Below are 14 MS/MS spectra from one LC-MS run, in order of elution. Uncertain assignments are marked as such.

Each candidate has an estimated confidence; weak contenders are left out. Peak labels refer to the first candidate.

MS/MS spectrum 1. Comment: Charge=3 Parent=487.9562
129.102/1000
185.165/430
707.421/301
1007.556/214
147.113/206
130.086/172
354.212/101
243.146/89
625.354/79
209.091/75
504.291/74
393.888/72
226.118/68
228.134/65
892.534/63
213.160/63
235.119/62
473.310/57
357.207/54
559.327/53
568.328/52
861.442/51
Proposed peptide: not identified

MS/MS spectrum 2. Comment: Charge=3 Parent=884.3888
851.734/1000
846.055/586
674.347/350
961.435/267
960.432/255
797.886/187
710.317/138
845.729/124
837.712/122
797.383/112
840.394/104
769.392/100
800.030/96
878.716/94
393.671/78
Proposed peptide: no reliable match

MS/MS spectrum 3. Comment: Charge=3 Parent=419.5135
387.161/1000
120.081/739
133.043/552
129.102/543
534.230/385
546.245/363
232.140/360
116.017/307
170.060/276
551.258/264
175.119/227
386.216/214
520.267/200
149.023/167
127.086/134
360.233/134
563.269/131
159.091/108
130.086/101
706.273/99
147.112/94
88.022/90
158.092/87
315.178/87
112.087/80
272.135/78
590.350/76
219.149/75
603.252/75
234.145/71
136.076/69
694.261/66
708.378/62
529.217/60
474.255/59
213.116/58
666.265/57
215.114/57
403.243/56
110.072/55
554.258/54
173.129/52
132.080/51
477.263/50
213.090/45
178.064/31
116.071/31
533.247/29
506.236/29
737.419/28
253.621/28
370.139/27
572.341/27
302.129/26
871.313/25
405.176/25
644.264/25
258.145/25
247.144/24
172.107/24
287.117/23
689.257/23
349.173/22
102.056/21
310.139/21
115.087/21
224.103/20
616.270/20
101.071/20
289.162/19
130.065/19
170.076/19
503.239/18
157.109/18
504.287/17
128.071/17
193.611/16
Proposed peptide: no peptide assigned

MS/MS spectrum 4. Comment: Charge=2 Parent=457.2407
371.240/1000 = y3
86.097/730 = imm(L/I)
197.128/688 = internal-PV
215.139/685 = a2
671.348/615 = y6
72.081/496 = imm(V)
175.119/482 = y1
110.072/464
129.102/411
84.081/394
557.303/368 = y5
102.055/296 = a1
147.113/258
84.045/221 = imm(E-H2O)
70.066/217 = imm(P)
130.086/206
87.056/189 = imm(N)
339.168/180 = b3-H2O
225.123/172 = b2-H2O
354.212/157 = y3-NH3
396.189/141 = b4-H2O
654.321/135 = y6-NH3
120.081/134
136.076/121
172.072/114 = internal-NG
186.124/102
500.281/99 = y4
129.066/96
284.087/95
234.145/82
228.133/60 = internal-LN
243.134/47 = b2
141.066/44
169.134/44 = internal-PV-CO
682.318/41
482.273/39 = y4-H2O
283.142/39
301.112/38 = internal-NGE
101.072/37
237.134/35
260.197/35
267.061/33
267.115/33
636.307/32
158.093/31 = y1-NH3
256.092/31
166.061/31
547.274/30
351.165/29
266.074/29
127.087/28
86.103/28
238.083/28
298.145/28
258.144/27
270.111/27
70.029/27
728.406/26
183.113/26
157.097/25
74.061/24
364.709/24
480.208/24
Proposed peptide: ELNGEPVR
ID confidence: high
Error: +0.4 ppm

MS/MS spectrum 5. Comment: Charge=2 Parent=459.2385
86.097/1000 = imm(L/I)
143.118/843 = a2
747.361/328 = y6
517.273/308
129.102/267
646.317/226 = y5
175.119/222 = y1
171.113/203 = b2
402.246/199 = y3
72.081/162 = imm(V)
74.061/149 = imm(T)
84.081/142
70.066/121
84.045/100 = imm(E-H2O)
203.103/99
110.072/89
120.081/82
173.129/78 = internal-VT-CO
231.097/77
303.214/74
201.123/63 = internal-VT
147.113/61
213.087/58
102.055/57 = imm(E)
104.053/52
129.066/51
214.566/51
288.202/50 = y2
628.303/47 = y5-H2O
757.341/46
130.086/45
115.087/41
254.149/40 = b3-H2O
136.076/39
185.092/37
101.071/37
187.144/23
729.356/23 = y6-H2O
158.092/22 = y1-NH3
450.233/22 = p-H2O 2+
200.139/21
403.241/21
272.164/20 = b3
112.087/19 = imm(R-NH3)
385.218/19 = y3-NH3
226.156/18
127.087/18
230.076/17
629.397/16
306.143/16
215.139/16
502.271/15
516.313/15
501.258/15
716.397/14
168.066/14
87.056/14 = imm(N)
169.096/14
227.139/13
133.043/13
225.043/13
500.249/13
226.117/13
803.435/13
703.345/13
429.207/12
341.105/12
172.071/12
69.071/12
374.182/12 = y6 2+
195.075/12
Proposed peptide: AVTDENIR
ID confidence: very low
Runners-up: AVTEDNIR - very low

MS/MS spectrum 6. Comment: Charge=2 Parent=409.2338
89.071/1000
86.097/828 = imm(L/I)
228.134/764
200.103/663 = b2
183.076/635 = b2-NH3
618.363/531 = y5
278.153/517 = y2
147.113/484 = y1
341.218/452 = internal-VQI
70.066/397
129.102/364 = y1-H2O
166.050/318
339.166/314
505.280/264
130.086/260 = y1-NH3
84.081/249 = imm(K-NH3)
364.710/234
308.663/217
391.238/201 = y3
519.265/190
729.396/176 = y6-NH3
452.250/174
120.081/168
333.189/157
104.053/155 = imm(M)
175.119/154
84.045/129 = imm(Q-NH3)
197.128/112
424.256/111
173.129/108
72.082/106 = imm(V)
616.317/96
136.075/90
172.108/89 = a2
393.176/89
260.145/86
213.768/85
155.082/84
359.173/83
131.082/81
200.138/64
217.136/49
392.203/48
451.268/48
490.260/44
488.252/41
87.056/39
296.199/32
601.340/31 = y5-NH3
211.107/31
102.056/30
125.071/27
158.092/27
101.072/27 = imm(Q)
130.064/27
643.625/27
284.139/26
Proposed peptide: AQVQIMK
ID confidence: low

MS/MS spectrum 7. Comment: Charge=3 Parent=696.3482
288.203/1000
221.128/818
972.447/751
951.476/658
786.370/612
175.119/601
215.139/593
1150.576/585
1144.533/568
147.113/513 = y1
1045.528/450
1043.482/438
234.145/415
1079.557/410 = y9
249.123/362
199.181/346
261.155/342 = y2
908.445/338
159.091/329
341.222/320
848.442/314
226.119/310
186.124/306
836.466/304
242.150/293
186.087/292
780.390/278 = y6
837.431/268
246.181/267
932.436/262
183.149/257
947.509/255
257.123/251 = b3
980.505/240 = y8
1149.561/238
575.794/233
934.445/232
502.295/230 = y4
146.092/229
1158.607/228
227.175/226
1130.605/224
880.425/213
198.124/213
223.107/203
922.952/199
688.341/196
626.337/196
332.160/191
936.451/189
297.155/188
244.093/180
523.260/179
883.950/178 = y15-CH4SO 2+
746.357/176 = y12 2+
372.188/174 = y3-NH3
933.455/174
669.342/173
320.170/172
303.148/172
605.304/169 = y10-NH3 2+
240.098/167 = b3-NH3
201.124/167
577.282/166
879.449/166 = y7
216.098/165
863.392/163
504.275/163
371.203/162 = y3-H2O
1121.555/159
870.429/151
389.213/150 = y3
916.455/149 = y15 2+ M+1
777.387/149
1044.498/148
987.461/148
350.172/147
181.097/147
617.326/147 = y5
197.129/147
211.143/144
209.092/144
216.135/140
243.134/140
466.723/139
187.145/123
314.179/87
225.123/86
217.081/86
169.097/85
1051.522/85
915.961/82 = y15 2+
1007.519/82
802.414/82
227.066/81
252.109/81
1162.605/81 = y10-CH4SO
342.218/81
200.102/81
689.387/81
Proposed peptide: AGQPIEQHM(+15.99)VTVYDIQNK
ID confidence: high
Error: +3.6 ppm; Species: Dreissena polymorpha
Further peaks fit a co-eluting peptide: TFTAWC(+57.02)NSHLR (2+), giving 175.12: y1, 249.12: b2, 288.20: y2, 350.17: b3, 626.34: y5, 786.37: y6, 972.45: y7, 1043.48: y8, 1144.53: y9

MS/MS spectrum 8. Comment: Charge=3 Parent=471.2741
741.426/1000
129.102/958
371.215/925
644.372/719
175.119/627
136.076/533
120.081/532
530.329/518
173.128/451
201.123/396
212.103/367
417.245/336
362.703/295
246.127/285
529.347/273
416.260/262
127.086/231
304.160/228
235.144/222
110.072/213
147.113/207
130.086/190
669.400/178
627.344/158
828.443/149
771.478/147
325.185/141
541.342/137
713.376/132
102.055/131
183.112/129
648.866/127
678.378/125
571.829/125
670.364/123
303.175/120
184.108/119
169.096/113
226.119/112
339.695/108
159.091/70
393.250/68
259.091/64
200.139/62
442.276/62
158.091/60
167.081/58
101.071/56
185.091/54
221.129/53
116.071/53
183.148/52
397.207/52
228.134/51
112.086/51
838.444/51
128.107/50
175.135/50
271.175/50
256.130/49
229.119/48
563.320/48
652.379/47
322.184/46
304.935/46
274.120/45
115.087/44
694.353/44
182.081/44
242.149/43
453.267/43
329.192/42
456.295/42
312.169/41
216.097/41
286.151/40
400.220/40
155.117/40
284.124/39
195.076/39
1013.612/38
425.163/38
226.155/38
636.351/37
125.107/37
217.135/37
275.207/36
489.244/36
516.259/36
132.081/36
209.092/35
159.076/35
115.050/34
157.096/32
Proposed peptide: none found

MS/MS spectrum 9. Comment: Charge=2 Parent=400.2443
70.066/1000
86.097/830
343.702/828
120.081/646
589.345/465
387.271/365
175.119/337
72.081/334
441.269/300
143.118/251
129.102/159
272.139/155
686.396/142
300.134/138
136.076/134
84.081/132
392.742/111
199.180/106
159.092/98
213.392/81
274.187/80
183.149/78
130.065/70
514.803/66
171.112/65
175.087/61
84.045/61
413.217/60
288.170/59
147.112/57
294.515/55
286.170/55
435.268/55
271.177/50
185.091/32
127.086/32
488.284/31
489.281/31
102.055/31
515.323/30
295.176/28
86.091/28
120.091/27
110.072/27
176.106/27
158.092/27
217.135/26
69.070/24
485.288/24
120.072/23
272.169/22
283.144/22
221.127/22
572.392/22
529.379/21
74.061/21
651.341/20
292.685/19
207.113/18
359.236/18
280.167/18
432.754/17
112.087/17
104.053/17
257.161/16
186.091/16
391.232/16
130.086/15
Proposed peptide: none found

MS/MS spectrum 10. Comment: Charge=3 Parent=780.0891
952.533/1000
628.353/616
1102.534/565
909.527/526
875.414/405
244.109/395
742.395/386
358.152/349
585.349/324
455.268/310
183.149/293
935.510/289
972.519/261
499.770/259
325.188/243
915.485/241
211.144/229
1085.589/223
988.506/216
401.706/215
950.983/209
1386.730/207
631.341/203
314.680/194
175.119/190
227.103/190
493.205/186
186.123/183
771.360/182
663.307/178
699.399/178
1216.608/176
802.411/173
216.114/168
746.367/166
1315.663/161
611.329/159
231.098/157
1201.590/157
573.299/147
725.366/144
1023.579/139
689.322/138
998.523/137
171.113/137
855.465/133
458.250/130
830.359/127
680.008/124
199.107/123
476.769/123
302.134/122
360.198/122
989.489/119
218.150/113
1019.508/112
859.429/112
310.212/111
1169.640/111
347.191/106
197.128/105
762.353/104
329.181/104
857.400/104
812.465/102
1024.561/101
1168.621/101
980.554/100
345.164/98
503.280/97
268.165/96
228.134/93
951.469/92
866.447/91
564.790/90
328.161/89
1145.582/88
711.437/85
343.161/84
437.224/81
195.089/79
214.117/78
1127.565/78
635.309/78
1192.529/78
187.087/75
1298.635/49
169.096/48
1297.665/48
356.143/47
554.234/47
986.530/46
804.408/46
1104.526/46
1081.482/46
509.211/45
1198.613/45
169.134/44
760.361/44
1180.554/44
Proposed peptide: unknown

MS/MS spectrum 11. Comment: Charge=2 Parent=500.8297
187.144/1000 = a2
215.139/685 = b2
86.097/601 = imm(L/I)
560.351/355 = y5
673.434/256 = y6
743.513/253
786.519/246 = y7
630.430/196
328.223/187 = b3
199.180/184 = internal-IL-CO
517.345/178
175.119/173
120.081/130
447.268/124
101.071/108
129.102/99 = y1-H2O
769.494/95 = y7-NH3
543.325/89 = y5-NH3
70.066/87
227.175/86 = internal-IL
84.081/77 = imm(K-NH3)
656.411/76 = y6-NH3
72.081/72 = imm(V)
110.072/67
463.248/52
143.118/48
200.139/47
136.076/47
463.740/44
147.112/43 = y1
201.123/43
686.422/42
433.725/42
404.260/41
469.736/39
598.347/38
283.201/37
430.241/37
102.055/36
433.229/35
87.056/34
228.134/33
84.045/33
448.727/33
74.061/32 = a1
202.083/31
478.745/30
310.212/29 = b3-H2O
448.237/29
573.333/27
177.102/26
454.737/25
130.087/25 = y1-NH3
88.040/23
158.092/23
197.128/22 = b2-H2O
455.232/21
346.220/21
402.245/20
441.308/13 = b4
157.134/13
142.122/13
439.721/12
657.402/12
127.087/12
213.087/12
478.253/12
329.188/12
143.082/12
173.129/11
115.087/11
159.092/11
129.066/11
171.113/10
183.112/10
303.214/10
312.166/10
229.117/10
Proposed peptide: TILLASRVK
ID confidence: moderate

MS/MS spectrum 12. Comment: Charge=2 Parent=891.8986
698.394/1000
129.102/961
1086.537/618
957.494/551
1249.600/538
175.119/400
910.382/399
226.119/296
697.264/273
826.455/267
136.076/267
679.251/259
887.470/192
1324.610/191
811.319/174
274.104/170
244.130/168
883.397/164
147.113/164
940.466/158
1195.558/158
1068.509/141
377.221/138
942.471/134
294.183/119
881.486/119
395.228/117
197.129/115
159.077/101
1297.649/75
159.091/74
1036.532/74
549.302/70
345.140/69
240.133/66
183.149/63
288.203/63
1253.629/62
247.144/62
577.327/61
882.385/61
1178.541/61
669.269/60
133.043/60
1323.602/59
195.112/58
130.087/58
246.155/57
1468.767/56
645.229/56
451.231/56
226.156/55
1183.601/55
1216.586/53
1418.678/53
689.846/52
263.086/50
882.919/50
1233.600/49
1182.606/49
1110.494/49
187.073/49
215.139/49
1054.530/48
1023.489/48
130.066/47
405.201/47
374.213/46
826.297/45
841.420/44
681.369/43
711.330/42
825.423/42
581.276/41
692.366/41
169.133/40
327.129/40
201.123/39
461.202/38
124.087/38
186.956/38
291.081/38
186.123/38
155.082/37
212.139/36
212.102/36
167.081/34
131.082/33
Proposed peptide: no peptide assigned

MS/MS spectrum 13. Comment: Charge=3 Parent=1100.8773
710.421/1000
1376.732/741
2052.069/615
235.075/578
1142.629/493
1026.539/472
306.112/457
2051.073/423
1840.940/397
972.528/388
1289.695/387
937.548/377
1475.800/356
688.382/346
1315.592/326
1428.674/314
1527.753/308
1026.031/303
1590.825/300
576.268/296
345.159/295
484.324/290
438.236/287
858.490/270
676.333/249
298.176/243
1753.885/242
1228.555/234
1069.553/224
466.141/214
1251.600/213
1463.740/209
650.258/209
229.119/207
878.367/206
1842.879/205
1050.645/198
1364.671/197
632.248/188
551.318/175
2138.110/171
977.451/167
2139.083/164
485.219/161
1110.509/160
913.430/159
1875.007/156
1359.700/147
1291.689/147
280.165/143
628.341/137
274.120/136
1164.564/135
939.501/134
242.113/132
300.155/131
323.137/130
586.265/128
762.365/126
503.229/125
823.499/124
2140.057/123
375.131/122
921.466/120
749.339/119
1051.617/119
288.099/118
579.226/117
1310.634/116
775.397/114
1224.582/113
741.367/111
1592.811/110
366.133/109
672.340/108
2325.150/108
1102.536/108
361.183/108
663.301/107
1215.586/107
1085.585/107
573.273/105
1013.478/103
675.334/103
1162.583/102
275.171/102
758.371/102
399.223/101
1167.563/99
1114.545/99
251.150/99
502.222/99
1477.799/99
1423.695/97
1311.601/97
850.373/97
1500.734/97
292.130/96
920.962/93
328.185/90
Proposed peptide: unidentified

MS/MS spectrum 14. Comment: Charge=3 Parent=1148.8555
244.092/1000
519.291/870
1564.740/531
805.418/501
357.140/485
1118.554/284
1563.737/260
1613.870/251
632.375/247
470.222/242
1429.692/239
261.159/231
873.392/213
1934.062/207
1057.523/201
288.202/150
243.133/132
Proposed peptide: no reliable match

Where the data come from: The material is from Dreissena polymorpha. Peptides were produced with trypsin as the protease. Note that the instrument was Q Exactive.